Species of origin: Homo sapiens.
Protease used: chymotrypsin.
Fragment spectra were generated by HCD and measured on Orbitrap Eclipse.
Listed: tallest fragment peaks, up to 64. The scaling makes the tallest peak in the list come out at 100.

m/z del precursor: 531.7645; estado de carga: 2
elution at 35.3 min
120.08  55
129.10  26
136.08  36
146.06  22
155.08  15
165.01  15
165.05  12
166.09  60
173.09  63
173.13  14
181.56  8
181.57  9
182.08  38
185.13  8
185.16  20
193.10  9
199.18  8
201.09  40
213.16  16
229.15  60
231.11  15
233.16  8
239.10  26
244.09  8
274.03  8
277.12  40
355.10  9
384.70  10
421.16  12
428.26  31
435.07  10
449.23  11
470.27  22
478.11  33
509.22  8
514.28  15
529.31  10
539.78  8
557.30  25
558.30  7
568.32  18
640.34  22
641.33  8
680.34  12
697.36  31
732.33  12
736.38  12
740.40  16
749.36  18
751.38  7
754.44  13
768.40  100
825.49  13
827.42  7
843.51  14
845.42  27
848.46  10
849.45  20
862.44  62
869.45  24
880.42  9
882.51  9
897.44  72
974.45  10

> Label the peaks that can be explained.
166.09 y1 +F, 749.36 y6, 862.44 y7 +L, 201.09 b2 +AE, 470.27 b4 +LR, 557.30 b5 +S, 768.40 b7 +PN, 384.70 b7++, 897.44 b8 +E, 449.23 b8++, 277.12 y2-H2O, 732.33 y6-NH3, 845.42 y7-NH3, 974.45 y8-NH3, 751.38 b7-NH3, 880.42 b8-NH3, 173.09 a2, 529.31 a5, 740.40 a7, 869.45 a8, 244.09 NE internal, 120.08 F immonium

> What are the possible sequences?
{"AELRSPNEF": "99%"}

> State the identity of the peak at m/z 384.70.
m/z 384.70 is due to b7++, that is, the first 7 residues (AELRSPN), charge 2+.

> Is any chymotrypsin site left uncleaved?
The enzyme failed to cut after L3, giving a count of 1.

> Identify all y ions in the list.
y1, y6 and y7.